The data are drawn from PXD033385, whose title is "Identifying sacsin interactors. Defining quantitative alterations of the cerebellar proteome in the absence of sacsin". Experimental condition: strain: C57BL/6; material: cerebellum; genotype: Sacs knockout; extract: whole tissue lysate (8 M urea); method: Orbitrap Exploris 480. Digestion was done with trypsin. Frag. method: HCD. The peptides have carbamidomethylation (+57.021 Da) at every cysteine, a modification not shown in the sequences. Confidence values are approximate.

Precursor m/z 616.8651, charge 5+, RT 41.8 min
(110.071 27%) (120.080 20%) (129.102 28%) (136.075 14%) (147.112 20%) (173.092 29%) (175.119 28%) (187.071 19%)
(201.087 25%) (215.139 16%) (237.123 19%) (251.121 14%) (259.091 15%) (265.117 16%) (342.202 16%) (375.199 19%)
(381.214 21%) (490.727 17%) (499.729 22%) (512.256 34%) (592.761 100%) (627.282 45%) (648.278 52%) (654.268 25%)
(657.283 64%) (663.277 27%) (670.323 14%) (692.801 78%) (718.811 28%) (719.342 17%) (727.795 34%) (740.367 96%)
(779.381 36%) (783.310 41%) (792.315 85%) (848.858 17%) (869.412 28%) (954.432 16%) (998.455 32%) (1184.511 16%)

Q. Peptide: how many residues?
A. Its length is 28 residues.

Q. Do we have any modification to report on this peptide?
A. Modifications to report: none.

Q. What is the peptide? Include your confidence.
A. EAGHGPGKDEMTDEELAEGEEEIDHAER
Est. probability: 0.99

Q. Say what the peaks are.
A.
ion	m/z
H immonium	110.071
a2	173.092
y1	175.119
EG internal	187.071
b2	201.087
EE internal	259.091
y3	375.199
y8-H2O^2	490.727
y8^2	499.729
y4	512.256
y10^2	592.761
y5	627.282
y11-H2O^2	648.278
b13-H2O^2	654.268
y11^2	657.283
b13^2	663.277
y12^2	692.801
b14^2	727.795
y6	740.367
b15-H2O^2	783.310
b15^2	792.315
b16^2	848.858
y7	869.412
y8	998.455
y10	1184.511

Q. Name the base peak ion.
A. You are looking at y10^2 at m/z 592.761, which corresponds to the last 10 residues (GEEEIDHAER), charge 2+.

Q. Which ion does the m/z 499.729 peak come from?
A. Identity of m/z 499.729: y8^2 - the last 8 residues (EEIDHAER), charge 2+.